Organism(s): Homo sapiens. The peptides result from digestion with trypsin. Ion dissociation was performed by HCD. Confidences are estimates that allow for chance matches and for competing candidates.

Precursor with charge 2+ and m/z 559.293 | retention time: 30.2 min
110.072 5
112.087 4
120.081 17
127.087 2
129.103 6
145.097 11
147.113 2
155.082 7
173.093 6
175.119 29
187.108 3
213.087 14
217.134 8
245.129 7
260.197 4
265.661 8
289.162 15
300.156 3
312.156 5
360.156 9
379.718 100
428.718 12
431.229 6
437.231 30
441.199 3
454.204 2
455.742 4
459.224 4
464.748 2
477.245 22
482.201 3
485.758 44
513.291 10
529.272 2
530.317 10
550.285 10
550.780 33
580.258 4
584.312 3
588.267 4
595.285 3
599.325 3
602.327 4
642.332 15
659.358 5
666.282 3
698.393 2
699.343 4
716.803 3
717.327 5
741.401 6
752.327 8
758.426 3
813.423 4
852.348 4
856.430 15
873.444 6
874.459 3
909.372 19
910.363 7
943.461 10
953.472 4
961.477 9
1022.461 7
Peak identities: imm R-NH3 = 112.087 | imm F = 120.081 | y1 = 175.119 | internal PD = 213.087 | a2 = 217.134 | b2 = 245.129 | y4²⁺ = 265.661 | internal VEA = 300.156 | internal PDV = 312.156 | b3 = 360.156 | y6²⁺ = 379.718 | y7-NH3²⁺ = 428.718 | a4 = 431.229 | y7²⁺ = 437.231 | internal PDVE = 441.199 | b4 = 459.224 | y8-NH3²⁺ = 477.245 | y8²⁺ = 485.758 | y4-NH3 = 513.291 | y4 = 530.317 | precursor-H2O²⁺ = 550.285 | precursor-NH3²⁺ = 550.780 | b5 = 588.267 | y5-NH3 = 642.332 | y5 = 659.358 | y6-NH3 = 741.401 | y6 = 758.426 | y7-NH3 = 856.430 | b8 = 943.461
ID: FPDVEAQRR
Match confidence: 99%
Molecular formula: C48H76N16O15
Monoisotopic mass: 1116.5676 Da
Cleavages seen: 6 of 8
From protein: tRNA wybutosine-synthesizing protein 4 (LCMT2, O60294)
Location: 248-256
Neutral mass: 1116.571 Da
Stretches of unproven order: A6-R8